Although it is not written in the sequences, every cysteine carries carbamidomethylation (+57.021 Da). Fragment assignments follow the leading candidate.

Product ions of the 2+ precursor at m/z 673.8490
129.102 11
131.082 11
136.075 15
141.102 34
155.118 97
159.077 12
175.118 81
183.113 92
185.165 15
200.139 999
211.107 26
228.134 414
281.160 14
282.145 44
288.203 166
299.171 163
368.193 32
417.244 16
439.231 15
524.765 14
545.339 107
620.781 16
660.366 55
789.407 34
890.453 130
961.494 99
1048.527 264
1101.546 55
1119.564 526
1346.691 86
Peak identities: 131.082 = internal AS-CO; 159.077 = internal AS; 175.118 = y1; 200.139 = a2; 211.107 = b2-NH3; 228.134 = b2; 281.160 = b3-H2O; 282.145 = b3-NH3; 288.203 = y2; 299.171 = b3; 368.193 = b4-H2O; 417.244 = y3; 439.231 = b5-H2O; 524.765 = y9(2+); 545.339 = y4; 660.366 = y5; 789.407 = y6; 890.453 = y7; 961.494 = y8; 1048.527 = y9; 1101.546 = y10-H2O; 1119.564 = y10; 1346.691 = parent
Candidates, best first:
* NIASATEDKEIR	very strong
Chemical formula: C55H95N17O22
Precursor error: -0.2 ppm
Share of listed intensity explained: 92%
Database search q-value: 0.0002
Stretches of unproven order: N1-I2

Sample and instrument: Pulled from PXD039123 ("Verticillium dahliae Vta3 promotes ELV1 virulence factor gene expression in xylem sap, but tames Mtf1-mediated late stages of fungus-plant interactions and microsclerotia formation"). organism=Verticillium dahliae JR2. Recorded for this sample: strain: JR2; material: mycelium; medium: potato dextrose medium; time: 5 days growth; extract: GFP-Trap pull-down eluate. Digested with trypsin. MS used: Q Exactive HF. Note that fragments of known charge are reported as if singly charged.